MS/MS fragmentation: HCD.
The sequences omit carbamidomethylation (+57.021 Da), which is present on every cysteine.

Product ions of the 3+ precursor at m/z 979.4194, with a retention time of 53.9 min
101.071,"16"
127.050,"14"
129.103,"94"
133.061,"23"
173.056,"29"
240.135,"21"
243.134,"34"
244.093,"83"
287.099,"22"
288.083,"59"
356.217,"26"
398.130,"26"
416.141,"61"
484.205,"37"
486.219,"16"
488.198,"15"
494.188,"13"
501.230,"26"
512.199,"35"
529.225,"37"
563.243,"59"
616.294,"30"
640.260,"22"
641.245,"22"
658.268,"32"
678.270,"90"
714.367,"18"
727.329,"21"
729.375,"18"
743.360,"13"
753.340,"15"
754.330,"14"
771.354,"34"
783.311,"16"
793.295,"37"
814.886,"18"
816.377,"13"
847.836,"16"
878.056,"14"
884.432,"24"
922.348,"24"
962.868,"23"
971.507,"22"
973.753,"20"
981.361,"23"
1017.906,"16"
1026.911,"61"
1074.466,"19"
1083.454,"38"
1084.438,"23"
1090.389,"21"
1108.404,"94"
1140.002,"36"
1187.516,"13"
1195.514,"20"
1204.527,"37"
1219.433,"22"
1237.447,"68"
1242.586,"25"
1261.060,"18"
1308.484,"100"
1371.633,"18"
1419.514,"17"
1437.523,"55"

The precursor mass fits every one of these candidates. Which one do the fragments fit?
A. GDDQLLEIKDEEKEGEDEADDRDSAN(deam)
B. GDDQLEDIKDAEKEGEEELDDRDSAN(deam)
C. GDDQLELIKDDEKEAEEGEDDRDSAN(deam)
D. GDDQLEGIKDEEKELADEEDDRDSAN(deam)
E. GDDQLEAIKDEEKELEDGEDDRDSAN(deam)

C
Matched b and y ion counts: 17 for A, 12 for B, 27 for C, 14 for D and 13 for E.

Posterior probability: 99%
Fragment ions: immonium Q = 101.07; b2 = 173.06; internal LE = 243.13; internal DQ = 244.09; b3 = 288.08; internal LEL = 356.22; b4-H2O = 398.13; b4 = 416.14; internal DQLE = 486.22; internal KDDE = 488.20; a5 = 501.23; b5-NH3 = 512.20; b5 = 529.23; y5 = 563.24; b6-H2O = 640.26; b6-NH3 = 641.25; b6 = 658.27; y6 = 678.27; a7 = 743.36; b7-H2O = 753.34; b7-NH3 = 754.33; b7 = 771.35; y14 2+ = 783.31; y7 = 793.30; b14 2+ = 814.89; y15 2+ = 847.84; b8 = 884.43; y8 = 922.35; y17 2+ = 962.87; parent-NH3 3+ = 973.75; y18-H2O 2+ = 1017.91; y18 2+ = 1026.91; y19 2+ = 1083.45; y10-H2O = 1090.39; y10 = 1108.40; y20 2+ = 1140.00; b21 2+ = 1187.52; y21-H2O 2+ = 1195.51; y21 2+ = 1204.53; y11-H2O = 1219.43; y11 = 1237.45; b11 = 1242.59; y22 2+ = 1261.06; y12 = 1308.48; b12 = 1371.63; y13-H2O = 1419.51; y13 = 1437.52